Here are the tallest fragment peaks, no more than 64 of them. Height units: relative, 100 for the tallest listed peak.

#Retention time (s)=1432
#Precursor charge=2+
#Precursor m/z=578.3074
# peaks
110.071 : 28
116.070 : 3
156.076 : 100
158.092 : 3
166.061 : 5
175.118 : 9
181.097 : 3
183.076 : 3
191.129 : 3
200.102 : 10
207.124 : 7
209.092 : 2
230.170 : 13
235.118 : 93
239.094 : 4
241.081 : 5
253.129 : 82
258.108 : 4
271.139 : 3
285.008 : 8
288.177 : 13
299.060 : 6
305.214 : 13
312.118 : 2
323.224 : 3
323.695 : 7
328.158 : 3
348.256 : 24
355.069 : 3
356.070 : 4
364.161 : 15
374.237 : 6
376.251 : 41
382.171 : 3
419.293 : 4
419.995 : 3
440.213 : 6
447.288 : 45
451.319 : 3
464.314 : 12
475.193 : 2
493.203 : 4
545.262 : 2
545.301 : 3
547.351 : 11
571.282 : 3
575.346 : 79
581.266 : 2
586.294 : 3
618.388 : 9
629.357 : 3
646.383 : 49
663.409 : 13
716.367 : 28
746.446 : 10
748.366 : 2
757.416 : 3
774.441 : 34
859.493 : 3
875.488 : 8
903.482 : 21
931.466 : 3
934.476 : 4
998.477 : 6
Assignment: [+304.2071]-AAQAQEPH
Probability: 99%
Mods: a TMTpro tag on the N-terminus
Chemical formula: C43[13C]7H79N13[15N]2O16
Calculated mass: 1154.6005 Da
Termini: one end was not made by the enzyme
Residues the ladder does not order: none
Fragment annotation: immonium H 110.071, y1 156.076, int AQ 200.102, y2-H2O 235.118, y2 253.129, int QE 258.108, int AQA 271.139, intact tag 305.214, int QAQ 328.158, a1 348.256, y3-H2O 364.161, b1 376.251, y3 382.171, a2 419.293, b2 447.288, y4-NH3 493.203, a3 547.351, b3 575.346, y5 581.266, a4 618.388, b4-NH3 629.357, b4 646.383, a5 746.446, b5-NH3 757.416, b5 774.441, a6 875.488, b6 903.482

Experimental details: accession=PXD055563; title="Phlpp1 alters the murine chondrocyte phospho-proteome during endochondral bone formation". Sample: Mus musculus. Experimental condition: material: chondrocytes; extract: total protein (unenriched); fraction: 12. The protein sample was treated with trypsin for digestion. Instrument of acquisition: Orbitrap Fusion Lumos.